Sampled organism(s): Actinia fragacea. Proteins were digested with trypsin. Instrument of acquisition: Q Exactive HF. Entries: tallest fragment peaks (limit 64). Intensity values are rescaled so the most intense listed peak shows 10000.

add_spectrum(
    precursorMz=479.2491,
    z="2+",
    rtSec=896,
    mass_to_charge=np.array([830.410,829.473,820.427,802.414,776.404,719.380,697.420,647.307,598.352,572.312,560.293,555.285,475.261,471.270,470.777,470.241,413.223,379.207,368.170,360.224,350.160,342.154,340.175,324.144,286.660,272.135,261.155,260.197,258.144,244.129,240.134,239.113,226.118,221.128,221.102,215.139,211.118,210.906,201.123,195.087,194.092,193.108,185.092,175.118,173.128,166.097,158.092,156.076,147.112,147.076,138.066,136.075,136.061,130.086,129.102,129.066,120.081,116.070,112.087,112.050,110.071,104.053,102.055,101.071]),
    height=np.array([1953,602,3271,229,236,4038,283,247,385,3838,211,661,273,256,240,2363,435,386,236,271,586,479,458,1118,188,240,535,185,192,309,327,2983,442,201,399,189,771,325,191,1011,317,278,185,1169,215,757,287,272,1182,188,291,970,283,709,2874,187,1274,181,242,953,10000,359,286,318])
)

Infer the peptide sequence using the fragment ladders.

For precursor m/z 479.2491 and charge 2+: neutral mass 956.484 Da.

Series: y; read from: C-terminus; start: water plus a proton (19.018):
y1 175.118: +156.100 = R
y? 475.261: +300.143 = residues left unassigned
y? 572.312: +97.051 = P
y? 719.380: +147.068 = F
y? 820.427: +101.047 = T
Whole peptide (MH+) minus the last y ion: 137.06 = H

So far the sequence reads HTFP[300.143 Da]R, with masses in place of the unread parts.

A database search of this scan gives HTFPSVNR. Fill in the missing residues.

300.143: SVN, 300.143 by calculation
Its calculated mass is 956.483 Da, and the precursor gives 956.484.

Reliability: 99%
Fragment ions: immonium H = 110.071 | immonium R-NH3 = 112.087 | immonium F = 120.081 | y1-NH3 = 158.092 | y1 = 175.118 | int PS = 185.092 | a2 = 211.118 | b2-H2O = 221.102 | b2 = 239.113 | y2-NH3 = 272.135 | y5^2 = 286.660 | b3-H2O = 368.170 | precursor-H2O^2 = 470.241 | y4 = 475.261 | y5-NH3 = 555.285 | y5 = 572.312 | y6 = 719.380 | y7-H2O = 802.414 | y7 = 820.427